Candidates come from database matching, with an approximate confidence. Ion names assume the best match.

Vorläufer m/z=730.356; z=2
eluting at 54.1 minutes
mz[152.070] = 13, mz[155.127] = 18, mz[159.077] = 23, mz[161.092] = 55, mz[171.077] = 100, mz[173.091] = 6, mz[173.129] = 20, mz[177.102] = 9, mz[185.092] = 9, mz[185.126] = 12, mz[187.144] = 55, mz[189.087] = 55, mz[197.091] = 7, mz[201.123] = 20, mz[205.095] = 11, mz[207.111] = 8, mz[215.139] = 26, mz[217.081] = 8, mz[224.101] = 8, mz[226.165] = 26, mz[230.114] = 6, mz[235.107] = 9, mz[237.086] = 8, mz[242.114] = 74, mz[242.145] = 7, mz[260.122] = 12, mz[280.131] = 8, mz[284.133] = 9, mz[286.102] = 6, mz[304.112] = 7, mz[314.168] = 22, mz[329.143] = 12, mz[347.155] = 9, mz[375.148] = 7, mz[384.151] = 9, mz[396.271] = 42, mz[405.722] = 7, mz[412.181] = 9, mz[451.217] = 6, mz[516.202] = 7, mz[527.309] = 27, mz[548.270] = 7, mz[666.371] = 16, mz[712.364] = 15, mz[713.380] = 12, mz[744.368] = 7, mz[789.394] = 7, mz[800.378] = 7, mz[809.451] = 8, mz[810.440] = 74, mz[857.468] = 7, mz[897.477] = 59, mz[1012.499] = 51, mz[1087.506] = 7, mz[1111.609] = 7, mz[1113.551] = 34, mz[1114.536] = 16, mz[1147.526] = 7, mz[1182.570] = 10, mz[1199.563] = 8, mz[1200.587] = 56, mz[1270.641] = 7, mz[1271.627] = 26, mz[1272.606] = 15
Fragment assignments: y1 +K(+8) (155.13), y2 +A (226.17), y4 +GL (396.27), y5 +M (527.31), y6 +W (713.38), y7 +P (810.44), y7²⁺ (405.72), y8 +S (897.48), y9 +D (1012.50), y10 +T (1113.55), y11 +S (1200.59), y12 +A (1271.63), b2 +TS (189.09), b3 +A (260.12), b4 +S (347.16), y10-H2O²⁺ (548.27), y11-H2O (1182.57), b2-H2O (171.08), b3-H2O (242.11), b4-H2O (329.14), a2 (161.09), int SA (159.08), int SP (185.09), int TD (217.08), int STD-H2O (286.10), int STD (304.11), int WMG (375.15)
Rank 1: TSASTDSPWMGLAK(+8)
Estimated confidence: 99%
Formula: C56[13C]6H98N14[15N]2O22S; Cleavages seen: 11 of 13; Source protein: Zinc finger FYVE domain-containing protein 1 (ZFYVE1, Q9HBF4); Residues: 488-501; Taxon: Homo sapiens; Observed mass: 1458.697 Da; Residues whose order the peaks leave open: T1-S2, G11-L12

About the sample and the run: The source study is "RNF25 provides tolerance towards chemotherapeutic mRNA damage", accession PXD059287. The sample was taken from Homo sapiens. Experimental condition: strain: HAP1; material: cells; dose: 5 µM; time: 4 hours; extract: diGly (ubiquitin remnant) peptide enrichment. The protein sample was treated with trypsin for digestion. The spectra come from Q Exactive Plus, and fragmentation was by HCD.